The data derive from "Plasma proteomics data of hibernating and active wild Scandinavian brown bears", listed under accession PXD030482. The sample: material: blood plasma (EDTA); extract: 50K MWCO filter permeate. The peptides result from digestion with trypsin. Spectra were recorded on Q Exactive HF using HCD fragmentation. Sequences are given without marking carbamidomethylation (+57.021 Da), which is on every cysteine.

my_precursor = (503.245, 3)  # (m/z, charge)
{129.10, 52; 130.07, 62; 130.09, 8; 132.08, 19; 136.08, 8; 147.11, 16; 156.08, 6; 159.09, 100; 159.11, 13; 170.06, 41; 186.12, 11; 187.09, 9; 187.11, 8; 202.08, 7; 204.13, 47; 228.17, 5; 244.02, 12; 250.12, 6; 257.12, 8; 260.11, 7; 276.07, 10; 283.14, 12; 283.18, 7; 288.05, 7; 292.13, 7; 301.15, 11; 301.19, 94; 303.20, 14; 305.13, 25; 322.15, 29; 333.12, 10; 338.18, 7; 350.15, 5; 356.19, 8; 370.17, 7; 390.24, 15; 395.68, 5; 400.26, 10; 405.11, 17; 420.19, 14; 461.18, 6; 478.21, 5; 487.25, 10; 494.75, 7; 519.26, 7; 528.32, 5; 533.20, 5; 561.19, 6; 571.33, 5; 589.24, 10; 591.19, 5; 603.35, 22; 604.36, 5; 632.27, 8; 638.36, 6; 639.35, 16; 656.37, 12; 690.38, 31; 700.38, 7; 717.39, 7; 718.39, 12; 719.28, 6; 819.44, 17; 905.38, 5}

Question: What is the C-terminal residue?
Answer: Lysine [K].

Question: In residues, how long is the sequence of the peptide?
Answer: A total of 13 residues.

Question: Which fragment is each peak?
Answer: 147.11 [y1], 204.13 [y2], 303.20 [y3], 390.24 [y4], 603.35 [y6], 690.38 [y7], 228.17 [b2], 632.27 [b5], 905.38 [b7], 129.10 [y1-H2O], 130.09 [y1-NH3], 186.12 [y2-H2O], 187.11 [y2-NH3], 487.25 [y5-NH3], 283.14 [internal-SVN-H2O], 301.15 [internal-SVN], 405.11 [internal-CDE], 533.20 [internal-KCDE], 591.19 [internal-CDEW], 159.09 [immonium W]

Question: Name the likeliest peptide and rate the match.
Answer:
- VKCDEWSVNSVGK (prob. 99%)

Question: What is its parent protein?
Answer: Serotransferrin (TF, A0A452RUE7, Ursus americanus), residues 378 to 390 (not unique: other genes encoding it, 2).

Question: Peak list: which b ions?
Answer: b2, b5 and b7.

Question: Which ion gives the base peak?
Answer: It is immonium W at m/z 159.09: the immonium ion of tryptophan.